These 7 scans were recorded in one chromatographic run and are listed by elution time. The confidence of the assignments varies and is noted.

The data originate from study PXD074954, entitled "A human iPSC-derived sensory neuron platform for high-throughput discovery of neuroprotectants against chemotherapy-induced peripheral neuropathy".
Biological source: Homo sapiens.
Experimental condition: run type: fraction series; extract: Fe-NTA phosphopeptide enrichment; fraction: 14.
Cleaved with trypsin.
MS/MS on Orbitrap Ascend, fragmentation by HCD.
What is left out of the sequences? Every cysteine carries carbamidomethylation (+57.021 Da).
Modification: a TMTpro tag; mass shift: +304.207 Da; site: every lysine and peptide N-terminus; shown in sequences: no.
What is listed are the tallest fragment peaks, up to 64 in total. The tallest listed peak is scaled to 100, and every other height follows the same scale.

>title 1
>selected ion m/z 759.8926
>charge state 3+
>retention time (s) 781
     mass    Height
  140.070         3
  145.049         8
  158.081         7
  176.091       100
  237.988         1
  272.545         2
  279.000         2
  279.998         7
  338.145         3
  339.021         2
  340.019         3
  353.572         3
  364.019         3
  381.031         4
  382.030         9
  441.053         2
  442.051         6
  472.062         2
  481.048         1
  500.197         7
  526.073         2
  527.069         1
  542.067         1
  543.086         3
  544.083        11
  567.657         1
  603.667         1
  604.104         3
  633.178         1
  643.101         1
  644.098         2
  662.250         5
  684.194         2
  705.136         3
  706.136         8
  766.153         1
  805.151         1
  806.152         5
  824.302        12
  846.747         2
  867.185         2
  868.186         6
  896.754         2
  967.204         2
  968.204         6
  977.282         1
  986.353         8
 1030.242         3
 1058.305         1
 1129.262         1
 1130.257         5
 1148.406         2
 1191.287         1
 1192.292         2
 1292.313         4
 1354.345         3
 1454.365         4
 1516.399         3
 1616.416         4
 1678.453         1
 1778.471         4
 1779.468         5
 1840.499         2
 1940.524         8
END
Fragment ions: no ion series assigned
Possible sequences: not identified

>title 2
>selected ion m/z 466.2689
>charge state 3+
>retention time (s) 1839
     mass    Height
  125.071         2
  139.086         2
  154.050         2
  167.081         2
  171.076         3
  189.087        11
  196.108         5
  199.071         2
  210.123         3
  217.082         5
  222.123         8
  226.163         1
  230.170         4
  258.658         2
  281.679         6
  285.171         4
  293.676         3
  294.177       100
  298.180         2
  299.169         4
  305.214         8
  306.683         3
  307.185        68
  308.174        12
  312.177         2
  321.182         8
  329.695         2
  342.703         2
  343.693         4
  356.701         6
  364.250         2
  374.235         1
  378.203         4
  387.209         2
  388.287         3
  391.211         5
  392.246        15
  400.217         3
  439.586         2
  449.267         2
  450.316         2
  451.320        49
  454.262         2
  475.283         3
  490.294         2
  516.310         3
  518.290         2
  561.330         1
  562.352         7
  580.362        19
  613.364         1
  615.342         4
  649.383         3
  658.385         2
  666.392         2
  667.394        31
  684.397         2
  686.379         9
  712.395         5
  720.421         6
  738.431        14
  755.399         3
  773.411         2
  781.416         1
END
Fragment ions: no ion series assigned
Possible sequences: unassigned

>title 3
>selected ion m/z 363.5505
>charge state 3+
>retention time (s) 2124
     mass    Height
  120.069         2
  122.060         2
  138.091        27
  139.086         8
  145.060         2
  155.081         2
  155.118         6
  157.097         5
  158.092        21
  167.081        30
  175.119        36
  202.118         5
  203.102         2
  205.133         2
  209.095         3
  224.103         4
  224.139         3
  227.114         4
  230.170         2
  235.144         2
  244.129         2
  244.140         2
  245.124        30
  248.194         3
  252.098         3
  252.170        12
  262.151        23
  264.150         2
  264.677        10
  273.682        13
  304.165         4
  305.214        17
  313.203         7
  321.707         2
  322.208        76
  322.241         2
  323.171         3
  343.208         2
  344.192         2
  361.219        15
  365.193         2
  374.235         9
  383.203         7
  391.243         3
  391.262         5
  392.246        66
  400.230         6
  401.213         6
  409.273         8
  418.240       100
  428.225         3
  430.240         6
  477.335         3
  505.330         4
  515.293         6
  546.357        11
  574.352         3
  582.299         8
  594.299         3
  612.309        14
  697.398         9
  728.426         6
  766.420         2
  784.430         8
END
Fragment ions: 158.092 y1-NH3, 175.119 y1, 305.214 cleaved tag, 383.203 y3-NH3, 392.246 b1, 400.230 y3, 477.335 a2, 505.330 b2, 697.398 y6
Possible sequences: {"SLPSPQR": "40%"}

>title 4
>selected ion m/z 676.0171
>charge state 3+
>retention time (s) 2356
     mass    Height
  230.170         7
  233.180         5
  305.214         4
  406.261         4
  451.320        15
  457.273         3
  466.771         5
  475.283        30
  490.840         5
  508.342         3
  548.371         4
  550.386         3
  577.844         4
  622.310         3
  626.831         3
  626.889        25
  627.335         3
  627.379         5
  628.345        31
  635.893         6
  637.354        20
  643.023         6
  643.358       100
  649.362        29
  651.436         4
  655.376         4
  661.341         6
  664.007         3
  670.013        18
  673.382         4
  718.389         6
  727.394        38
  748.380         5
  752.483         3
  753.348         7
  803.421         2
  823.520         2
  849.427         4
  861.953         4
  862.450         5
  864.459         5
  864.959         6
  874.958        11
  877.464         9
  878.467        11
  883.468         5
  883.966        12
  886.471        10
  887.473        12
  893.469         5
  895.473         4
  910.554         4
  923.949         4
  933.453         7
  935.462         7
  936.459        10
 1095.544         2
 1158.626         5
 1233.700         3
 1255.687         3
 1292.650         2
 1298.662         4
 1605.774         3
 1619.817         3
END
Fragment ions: no ion series assigned
Possible sequences: no confident match

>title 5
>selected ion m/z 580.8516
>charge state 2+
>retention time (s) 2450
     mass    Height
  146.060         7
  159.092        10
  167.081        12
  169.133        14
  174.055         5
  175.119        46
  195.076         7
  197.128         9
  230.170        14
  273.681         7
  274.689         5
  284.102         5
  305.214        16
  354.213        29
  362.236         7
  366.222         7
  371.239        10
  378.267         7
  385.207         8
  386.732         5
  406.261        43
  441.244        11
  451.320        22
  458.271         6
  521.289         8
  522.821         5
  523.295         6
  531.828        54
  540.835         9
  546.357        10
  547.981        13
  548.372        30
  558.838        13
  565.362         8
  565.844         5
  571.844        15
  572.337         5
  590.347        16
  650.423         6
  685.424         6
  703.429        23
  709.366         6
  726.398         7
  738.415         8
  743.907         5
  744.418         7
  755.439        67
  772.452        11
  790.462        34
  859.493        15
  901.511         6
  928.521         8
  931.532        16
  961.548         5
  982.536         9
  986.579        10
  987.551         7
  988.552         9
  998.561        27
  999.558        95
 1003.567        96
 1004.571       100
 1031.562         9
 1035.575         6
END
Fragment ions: 175.119 y1, 305.214 cleaved tag, 354.213 y3-NH3, 371.239 y3, 378.267 a1, 385.207 internal PSIS, 406.261 b1, 441.244 y4-NH3, 458.271 y4, 571.844 parent-H2O^2, 572.337 parent-NH3^2, 590.347 b3, 685.424 b4-H2O, 703.429 b4, 738.415 y7-NH3, 755.439 y7, 772.452 b5-H2O, 790.462 b5, 986.579 b7
Possible sequences: {"TPSISPVR": "65%"}

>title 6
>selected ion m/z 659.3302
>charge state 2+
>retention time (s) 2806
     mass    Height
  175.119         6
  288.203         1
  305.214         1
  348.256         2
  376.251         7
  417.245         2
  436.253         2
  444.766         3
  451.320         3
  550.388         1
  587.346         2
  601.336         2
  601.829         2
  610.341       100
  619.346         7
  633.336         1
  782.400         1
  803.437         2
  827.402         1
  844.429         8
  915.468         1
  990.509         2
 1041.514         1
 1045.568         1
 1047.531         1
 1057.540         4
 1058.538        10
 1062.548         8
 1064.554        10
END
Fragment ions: 175.119 y1, 305.214 cleaved tag, 348.256 a1, 376.251 b1, 417.245 y3, 587.346 b3, 610.341 parent-H3PO4^2, 633.336 y5-H3PO4, 803.437 b5-H3PO4, 844.429 y7-H3PO4, 1045.568 b7-H3PO4
Possible sequences: {"APNFS(+79.97)LER": "55%"}

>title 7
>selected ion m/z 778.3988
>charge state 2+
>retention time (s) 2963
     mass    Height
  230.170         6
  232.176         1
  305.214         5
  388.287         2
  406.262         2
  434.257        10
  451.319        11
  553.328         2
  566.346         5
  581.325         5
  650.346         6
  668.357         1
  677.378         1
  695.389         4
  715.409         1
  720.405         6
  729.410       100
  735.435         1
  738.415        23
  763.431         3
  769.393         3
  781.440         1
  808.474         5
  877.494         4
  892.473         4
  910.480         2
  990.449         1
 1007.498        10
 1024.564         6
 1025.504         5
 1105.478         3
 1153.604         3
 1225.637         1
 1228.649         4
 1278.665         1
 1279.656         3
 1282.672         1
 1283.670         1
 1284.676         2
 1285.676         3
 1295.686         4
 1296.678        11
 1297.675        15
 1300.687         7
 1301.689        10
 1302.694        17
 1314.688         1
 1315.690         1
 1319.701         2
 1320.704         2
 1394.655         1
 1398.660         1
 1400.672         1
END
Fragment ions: 305.214 cleaved tag, 406.262 a1, 434.257 b1, 451.319 y1, 553.328 a2, 581.325 b2, 650.346 b3-H3PO4, 677.378 y3-H2O, 695.389 y3, 729.410 parent-H3PO4^2, 763.431 b4-H3PO4, 769.393 parent-H2O^2, 808.474 y4, 877.494 y5-H3PO4, 1007.498 b6-H3PO4, 1024.564 y6-H3PO4, 1105.478 b6
Possible sequences: {"EFS(+79.97)LDEK": "25%", "EFS(+79.97)DLEK": "20%"}